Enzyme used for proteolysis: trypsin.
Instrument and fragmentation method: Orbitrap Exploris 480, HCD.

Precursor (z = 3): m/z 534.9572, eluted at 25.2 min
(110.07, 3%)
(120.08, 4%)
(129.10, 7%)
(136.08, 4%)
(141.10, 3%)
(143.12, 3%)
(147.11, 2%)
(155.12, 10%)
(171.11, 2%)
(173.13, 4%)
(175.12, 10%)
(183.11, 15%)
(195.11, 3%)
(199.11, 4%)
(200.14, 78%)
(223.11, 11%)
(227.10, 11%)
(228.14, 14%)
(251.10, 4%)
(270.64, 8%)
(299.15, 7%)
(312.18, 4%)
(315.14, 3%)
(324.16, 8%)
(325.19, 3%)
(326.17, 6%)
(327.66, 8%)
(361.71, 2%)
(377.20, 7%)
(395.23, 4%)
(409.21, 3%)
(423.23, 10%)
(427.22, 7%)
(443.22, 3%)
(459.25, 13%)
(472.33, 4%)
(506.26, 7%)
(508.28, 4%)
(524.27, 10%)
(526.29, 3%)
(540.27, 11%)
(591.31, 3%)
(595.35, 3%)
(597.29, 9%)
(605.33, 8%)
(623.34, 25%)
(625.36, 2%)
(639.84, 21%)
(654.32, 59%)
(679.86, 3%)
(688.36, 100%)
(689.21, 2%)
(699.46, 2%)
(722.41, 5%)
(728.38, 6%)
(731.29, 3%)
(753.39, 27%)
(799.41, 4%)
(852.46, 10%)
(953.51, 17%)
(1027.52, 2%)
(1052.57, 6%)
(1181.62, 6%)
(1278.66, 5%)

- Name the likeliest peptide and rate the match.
  NLPPEVTVVGGPMHR
Reliability: 0.99
Runners-up: none in contention

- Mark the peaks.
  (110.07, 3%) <H immonium>
(120.08, 4%) <unassigned>
(129.10, 7%) <unassigned>
(136.08, 4%) <unassigned>
(141.10, 3%) <unassigned>
(143.12, 3%) <unassigned>
(147.11, 2%) <unassigned>
(155.12, 10%) <unassigned>
(171.11, 2%) <unassigned>
(173.13, 4%) <unassigned>
(175.12, 10%) <y1>
(183.11, 15%) <unassigned>
(195.11, 3%) <internal PP>
(199.11, 4%) <internal PE-CO>
(200.14, 78%) <a2>
(223.11, 11%) <unassigned>
(227.10, 11%) <internal PE>
(228.14, 14%) <b2>
(251.10, 4%) <unassigned>
(270.64, 8%) <y4^2+>
(299.15, 7%) <y5^2+>
(312.18, 4%) <y2>
(315.14, 3%) <unassigned>
(324.16, 8%) <internal PPE>
(325.19, 3%) <b3>
(326.17, 6%) <internal PEV>
(327.66, 8%) <y6^2+>
(361.71, 2%) <unassigned>
(377.20, 7%) <y7^2+>
(395.23, 4%) <unassigned>
(409.21, 3%) <unassigned>
(423.23, 10%) <internal PPEV>
(427.22, 7%) <internal PEVT>
(443.22, 3%) <y3>
(459.25, 13%) <y13^3+>
(472.33, 4%) <unassigned>
(506.26, 7%) <unassigned>
(508.28, 4%) <unassigned>
(524.27, 10%) <internal PPEVT>
(526.29, 3%) <internal PEVTV>
(540.27, 11%) <y4>
(591.31, 3%) <y11^2+>
(595.35, 3%) <unassigned>
(597.29, 9%) <y5>
(605.33, 8%) <unassigned>
(623.34, 25%) <internal PPEVTV>
(625.36, 2%) <internal PEVTVV>
(639.84, 21%) <y12^2+>
(654.32, 59%) <y6>
(679.86, 3%) <y13-NH3^2+>
(688.36, 100%) <y13^2+>
(689.21, 2%) <unassigned>
(699.46, 2%) <unassigned>
(722.41, 5%) <unassigned>
(728.38, 6%) <unassigned>
(731.29, 3%) <unassigned>
(753.39, 27%) <y7>
(799.41, 4%) <unassigned>
(852.46, 10%) <y8>
(953.51, 17%) <y9>
(1027.52, 2%) <unassigned>
(1052.57, 6%) <y10>
(1181.62, 6%) <y11>
(1278.66, 5%) <y12>